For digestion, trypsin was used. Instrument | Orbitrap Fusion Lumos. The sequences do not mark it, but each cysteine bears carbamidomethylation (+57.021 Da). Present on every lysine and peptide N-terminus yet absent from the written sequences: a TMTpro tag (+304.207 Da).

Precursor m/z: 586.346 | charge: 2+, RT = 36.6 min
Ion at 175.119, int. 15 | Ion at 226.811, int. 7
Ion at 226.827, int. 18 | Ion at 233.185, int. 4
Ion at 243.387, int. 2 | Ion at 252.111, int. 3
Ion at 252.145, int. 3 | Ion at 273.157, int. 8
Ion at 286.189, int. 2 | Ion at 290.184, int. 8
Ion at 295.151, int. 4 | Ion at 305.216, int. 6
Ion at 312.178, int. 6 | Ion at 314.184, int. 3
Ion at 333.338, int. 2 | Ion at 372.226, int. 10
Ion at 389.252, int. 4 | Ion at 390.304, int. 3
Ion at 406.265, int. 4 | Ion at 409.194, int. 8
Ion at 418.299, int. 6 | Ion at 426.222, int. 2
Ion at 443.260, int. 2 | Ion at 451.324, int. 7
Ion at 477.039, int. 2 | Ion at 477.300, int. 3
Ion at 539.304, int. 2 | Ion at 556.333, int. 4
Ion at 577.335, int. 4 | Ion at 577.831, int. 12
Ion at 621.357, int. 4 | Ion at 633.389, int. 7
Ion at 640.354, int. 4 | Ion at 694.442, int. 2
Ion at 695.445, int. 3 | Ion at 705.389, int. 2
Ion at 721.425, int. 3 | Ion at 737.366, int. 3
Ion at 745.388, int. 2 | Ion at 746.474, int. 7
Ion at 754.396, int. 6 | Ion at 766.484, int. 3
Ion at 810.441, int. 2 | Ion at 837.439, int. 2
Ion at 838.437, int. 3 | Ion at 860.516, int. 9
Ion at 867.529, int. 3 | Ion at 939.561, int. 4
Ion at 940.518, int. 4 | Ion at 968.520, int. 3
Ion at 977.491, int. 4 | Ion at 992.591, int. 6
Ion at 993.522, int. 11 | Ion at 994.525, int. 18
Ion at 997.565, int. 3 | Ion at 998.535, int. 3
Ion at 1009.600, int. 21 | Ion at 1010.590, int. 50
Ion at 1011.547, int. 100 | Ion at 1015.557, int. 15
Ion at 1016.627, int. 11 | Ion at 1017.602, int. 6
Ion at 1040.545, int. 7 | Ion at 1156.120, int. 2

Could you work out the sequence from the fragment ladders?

Since the precursor at m/z 586.346 has charge 2+, its neutral mass is 1170.677 Da.

y ladder (C-terminus first), start = water + proton (19.018):
y1 175.119: +156.101 = R
y2 312.178: +137.059 = H
y3 426.222: +114.044 = N
y4 539.304: +113.082 = L/I
y5 640.354: +101.050 = T
y6 754.396: +114.042 = N
What remains between the final y ion and the whole peptide (MH+)? 417.29 = L/I with the terminal +304.21

b ladder as read from the N-terminus, with a proton (1.007) as the base:
b1 418.299: +417.292 = L/I with the terminal +304.21
b3 633.389: +215.090 = a gap that may be N + T, or Q + S (this step gives no order)
b4 746.474: +113.085 = L/I
b5 860.516: +114.042 = N
Last b -> MH+ - H2O (whole peptide): 293.16 = a gap that may be H + R (this step gives no order)

The sequence assigned to this spectrum is LNTINHR, and its computed mass is 1170.679 Da. The steps do not tell L from I, so the letters chosen there are not shown by the ladders.

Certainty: confident, 99%
Matched peaks: 175.119 = y1, 312.178 = y2, 426.222 = y3, 539.304 = y4, 640.354 = y5, 754.396 = y6, 418.299 = b1, 633.389 = b3, 746.474 = b4, 860.516 = b5, 295.151 = y2-NH3, 409.194 = y3-NH3, 737.366 = y6-NH3, 390.304 = a1, 577.831 = precursor-NH3(2+), 305.216 = whole tag